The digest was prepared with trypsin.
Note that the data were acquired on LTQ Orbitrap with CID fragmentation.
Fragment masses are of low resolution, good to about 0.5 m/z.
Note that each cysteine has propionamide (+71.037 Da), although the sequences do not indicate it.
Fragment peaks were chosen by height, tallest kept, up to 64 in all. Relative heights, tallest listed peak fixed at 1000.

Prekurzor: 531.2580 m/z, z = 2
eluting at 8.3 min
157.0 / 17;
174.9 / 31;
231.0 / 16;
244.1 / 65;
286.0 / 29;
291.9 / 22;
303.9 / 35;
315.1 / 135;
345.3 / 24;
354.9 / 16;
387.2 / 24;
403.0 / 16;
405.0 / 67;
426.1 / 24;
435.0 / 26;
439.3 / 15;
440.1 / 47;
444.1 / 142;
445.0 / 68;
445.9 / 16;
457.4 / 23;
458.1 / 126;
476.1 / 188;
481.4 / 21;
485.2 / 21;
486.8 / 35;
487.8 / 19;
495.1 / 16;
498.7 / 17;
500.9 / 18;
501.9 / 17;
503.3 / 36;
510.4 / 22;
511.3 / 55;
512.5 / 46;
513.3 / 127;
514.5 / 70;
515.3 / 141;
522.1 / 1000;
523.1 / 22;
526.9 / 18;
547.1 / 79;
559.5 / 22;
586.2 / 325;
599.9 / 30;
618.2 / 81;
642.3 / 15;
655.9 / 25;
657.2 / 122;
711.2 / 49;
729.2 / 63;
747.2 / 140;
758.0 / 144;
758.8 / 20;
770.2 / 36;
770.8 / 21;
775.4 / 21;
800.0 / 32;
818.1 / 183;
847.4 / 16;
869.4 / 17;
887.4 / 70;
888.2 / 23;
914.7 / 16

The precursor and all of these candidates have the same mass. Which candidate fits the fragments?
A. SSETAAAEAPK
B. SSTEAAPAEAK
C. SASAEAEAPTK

A
Count the b and y ions that match: 17 for A, 10 for B and 3 for C.

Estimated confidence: 0.99
Fragment assignments: b2+ 174.9 | y2+ 244.1 | b3-H2O+ 286.0 | b3+ 303.9 | y3+ 315.1 | b4-H2O+ 387.2 | b4+ 405.0 | y4-H2O+ 426.1 | y4+ 444.1 | b5-H2O+ 458.1 | b5+ 476.1 | y5+ 515.3 | precursor-H2O++ 522.1 | b6+ 547.1 | y6+ 586.2 | b7+ 618.2 | y7+ 657.2 | b8-H2O+ 729.2 | b8+ 747.2 | y8+ 758.0 | y8+ isotope 758.8 | b9+ 818.1